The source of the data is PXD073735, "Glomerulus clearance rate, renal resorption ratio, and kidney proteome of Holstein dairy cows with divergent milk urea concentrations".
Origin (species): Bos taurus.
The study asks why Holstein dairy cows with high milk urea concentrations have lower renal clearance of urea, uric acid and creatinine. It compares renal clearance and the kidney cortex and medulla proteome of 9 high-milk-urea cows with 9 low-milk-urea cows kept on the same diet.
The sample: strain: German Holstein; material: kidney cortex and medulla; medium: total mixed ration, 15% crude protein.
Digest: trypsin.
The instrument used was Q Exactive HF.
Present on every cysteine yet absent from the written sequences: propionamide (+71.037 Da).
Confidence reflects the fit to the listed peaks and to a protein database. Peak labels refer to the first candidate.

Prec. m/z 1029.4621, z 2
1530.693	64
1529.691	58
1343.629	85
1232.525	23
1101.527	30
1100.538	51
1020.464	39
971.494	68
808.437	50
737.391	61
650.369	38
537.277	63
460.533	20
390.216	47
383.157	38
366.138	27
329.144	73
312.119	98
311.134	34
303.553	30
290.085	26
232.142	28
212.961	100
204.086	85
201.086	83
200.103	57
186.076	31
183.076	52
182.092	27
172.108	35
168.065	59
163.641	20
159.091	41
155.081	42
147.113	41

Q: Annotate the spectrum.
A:
147.113: y1
159.091: imm W
172.108: a2
182.092: b2-H2O
183.076: b2-NH3
200.103: b2
201.086: internal-AE
311.134: b3-H2O
312.119: b3-NH3
329.144: b3
383.157: b4-NH3
390.216: y3
537.277: y4
650.369: y5
737.391: y6
808.437: y7
971.494: y8
1020.464: p-H2O++
1100.538: y9
1343.629: y11
1529.691: y13
1530.693: y13 isotope

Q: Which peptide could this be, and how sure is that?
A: QAEAEGEGWEYASLFGWK
ID confidence: 99%
Other contenders: none close